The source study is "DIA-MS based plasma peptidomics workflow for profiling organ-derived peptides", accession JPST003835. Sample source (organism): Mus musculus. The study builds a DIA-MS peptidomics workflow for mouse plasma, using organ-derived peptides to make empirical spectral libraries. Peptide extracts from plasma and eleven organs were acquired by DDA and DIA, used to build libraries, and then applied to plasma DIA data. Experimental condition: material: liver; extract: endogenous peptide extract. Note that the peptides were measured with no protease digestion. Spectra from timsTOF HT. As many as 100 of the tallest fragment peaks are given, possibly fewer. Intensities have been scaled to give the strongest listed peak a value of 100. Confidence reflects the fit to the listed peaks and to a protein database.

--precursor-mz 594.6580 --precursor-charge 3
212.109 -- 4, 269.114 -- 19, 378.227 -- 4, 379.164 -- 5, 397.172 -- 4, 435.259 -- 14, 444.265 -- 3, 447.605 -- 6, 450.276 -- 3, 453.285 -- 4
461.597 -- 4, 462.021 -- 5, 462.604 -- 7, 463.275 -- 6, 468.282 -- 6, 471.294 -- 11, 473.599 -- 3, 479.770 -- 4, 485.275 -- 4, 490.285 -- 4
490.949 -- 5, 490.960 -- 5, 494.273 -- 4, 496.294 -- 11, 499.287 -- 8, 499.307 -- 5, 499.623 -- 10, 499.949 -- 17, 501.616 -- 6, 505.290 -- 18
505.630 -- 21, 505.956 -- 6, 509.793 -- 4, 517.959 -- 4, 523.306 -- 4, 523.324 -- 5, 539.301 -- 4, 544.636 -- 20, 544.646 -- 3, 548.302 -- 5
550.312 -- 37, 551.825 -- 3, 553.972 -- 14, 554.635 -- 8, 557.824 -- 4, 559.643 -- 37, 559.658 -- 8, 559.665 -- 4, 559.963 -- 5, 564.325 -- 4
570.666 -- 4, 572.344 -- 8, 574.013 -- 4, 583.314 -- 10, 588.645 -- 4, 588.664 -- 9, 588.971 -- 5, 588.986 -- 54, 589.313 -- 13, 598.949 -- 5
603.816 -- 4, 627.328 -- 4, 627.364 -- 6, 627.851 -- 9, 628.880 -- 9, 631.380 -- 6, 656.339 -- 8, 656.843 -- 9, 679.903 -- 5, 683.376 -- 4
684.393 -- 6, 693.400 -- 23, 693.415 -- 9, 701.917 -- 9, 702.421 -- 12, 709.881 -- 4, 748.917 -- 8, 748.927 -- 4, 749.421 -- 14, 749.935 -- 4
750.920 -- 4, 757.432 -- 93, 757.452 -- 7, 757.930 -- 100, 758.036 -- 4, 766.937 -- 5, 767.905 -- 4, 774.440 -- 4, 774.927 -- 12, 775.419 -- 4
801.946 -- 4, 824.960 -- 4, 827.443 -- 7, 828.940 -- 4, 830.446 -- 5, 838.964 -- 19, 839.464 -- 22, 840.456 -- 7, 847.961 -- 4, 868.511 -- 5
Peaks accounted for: y2 +YS = 269.11; y3 +Q = 397.17; y10^2+ = 656.34; y13^2+ +VKD = 827.44; b4 = 471.29; b7 +FHL = 868.51; b9^2+ +KF = 572.34; b10^2+ +L = 628.88; b11^2+ +E = 693.40; b12^2+ +Q = 757.43; b13^2+ +Y = 838.96; y3-18 = 379.16; b4-18 = 453.29; b8-17^2+ = 490.29; b11-18^2+ = 684.39; b12-17^2+ = 748.92; b13-17^2+ = 830.45; p-18^3+ = 588.65; p-17^3+ = 588.99; y10^2+ isotope = 656.84; b12-17^2+ isotope = 749.42; b12^2+ isotope = 757.93; b13^2+ isotope = 839.46
Candidates:
1. KVKDFHLKFLEQYS (confident)
Modified residues: none
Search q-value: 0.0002
Source protein: Alanine aminotransferase 2 (Gpt2, Q8BGT5)
Measured neutral mass: 1780.952 Da
Residues whose order the peaks leave open: V2-D4, F5-L7, K8-F9